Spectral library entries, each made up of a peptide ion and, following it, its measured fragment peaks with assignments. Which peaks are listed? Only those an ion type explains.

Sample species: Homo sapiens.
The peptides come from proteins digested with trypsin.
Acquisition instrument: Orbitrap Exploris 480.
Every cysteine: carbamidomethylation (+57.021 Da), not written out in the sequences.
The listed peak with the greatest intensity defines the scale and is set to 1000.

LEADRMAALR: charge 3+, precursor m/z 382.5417
pico 102.055 intens. 60 [imm E]
pico 158.091 intens. 30 [y1-NH3]
pico 175.119 intens. 101 [y1]
pico 215.139 intens. 220 [a2]
pico 243.133 intens. 67 [b2]
pico 359.210 intens. 138 [y6²⁺]
pico 416.722 intens. 39 [y7²⁺]
pico 430.273 intens. 38 [y4]
pico 452.245 intens. 932 [y8²⁺]
pico 507.762 intens. 122 [y9-H2O²⁺]
pico 516.767 intens. 1000 [y9²⁺]
pico 561.310 intens. 55 [y5]
pico 858.409 intens. 28 [b8]
Estimated confidence: confident, 99%